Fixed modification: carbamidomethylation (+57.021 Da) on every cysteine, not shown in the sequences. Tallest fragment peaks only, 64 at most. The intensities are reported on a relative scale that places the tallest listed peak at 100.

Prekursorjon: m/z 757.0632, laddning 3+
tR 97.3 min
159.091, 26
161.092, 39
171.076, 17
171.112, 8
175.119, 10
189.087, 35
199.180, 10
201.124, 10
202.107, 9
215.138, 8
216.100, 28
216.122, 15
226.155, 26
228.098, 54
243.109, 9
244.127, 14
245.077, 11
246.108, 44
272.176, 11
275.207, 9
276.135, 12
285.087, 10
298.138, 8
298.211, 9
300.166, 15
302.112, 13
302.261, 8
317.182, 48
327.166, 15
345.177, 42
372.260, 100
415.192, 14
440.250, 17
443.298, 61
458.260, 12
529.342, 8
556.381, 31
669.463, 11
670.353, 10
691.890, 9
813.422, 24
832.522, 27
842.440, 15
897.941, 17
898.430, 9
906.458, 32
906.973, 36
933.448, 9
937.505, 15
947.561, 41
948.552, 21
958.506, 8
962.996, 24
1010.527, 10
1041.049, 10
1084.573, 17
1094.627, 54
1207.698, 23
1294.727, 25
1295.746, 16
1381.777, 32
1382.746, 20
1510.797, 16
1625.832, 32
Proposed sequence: TSGVLWDESSLFDYLLAPKK [99%]
Calculated mass: 2268.1678 Da; Precursor mass error: -0.0 ppm; Matched intensity: 74%; From protein: Cytochrome c (CYC, D7FT78); Organism: Ectocarpus siliculosus; Residues the ladder does not order: none
Peaks accounted for: 275.21: y2, 372.26: y3, 443.30: y4, 556.38: y5, 669.46: y6, 832.52: y7, 947.56: y8, 1094.63: y9, 1207.70: y10, 1294.73: y11, 1381.78: y12, 1510.80: y13, 1625.83: y14, 813.42: y14^2+, 906.46: y15^2+, 963.00: y16^2+, 1041.05: y18^2+, 1084.57: y19^2+, 189.09: b2, 246.11: b3, 345.18: b4, 458.26: b5, 897.94: y15-NH3^2+, 171.08: b2-H2O, 228.10: b3-H2O, 327.17: b4-H2O, 440.25: b5-H2O, 161.09: a2, 317.18: a4, 201.12: int SL, 226.16: int PK, 244.13: int SGV, 245.08: int DE, 298.21: int LLA, 302.11: int WD, 159.09: Imm-W

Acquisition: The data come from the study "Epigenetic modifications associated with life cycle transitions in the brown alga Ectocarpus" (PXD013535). The specimen is from Ectocarpus siliculosus. The sample: strain: Ec32; material: histones from isolated nuclei; extract: acid-extracted histones, SDS-PAGE gel band, protease digest. Peptides were generated by digestion with trypsin. Fragment spectra were generated by HCD and measured on Q Exactive HF-X.